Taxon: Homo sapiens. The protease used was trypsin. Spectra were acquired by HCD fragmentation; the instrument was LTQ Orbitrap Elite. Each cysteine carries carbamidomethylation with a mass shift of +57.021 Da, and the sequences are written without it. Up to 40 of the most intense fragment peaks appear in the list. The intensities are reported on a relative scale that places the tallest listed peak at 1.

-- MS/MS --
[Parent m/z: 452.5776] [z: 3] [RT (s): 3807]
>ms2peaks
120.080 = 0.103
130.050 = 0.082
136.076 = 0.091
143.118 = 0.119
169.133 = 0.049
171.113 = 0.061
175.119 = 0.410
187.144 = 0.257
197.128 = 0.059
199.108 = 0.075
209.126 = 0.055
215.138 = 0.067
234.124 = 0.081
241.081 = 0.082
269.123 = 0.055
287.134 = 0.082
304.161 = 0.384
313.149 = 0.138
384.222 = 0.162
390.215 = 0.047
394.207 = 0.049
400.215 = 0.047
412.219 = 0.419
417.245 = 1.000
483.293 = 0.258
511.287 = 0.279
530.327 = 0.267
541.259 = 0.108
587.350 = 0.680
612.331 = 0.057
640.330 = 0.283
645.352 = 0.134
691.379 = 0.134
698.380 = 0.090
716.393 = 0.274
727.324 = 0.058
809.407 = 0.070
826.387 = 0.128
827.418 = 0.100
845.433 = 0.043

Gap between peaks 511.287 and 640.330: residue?
With a residue mass of 129.043, glutamate (E) matches the gap of 129.043.

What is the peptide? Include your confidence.
VPTGGVEEGLLER
Match probability: 0.99
Other candidates: nothing close

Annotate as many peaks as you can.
{"143.118": "internal GL-CO", "169.133": "a2", "171.113": "internal GL", "175.119": "y1", "197.128": "b2", "199.108": "internal PT", "209.126": "y3^2", "287.134": "y2-NH3", "304.161": "y2", "313.149": "internal PTGG", "384.222": "a5", "394.207": "b5-H2O", "400.215": "y3-NH3", "412.219": "b5", "417.245": "y3", "483.293": "a6", "511.287": "b6", "530.327": "y4", "541.259": "internal PTGGVE", "587.350": "y5", "612.331": "a7", "640.330": "b7", "698.380": "y6-H2O", "716.393": "y6", "826.387": "b9", "827.418": "y7-H2O", "845.433": "y7"}

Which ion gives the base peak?
m/z 417.245 = y3; the last 3 residues (LER), charge 1+.